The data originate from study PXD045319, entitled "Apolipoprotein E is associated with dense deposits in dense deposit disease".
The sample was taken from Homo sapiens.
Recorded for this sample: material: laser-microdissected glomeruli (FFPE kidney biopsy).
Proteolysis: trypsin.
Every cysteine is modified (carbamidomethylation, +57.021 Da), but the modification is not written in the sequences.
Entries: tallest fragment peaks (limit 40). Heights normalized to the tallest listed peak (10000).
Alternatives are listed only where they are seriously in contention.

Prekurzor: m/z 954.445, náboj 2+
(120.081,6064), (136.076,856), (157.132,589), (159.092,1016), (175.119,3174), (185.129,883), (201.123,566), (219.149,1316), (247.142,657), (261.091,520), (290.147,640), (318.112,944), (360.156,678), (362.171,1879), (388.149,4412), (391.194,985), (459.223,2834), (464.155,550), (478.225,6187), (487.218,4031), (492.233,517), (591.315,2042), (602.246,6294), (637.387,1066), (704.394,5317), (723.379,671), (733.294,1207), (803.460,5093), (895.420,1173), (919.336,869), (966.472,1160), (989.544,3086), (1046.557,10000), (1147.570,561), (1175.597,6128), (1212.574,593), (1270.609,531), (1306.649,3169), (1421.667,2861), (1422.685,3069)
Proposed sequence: (-17.03)-QEFVDMEGWVLLSTDR
Conf.: secure, 99%
Monoisotopic mass: 1906.8771 Da
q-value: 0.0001
From protein: Laminin subunit alpha-5 (LAMA5, O15230)
Protein's organism: Homo sapiens
Observed mass: 1906.875 Da
Order taken from the database: Q1-F3
Peak annotations: 120.081 is F immonium | 159.092 is W immonium | 175.119 is y_1 | 201.123 is int. LS | 219.149 is int. FV-CO | 247.142 is int. FV | 261.091 is int. ME | 290.147 is y_2 | 318.112 is int. MEG | 360.156 is a_3 | 362.171 is int. FVD | 388.149 is b_3 | 391.194 is y_3 | 459.223 is a_4 | 478.225 is y_4 | 487.218 is b_4 | 591.315 is y_5 | 602.246 is b_5 | 704.394 is y_6 | 733.294 is b_6 | 803.460 is y_7 | 919.336 is b_8 | 989.544 is y_8 | 1046.557 is y_9 | 1175.597 is y_10 | 1306.649 is y_11 | 1421.667 is y_12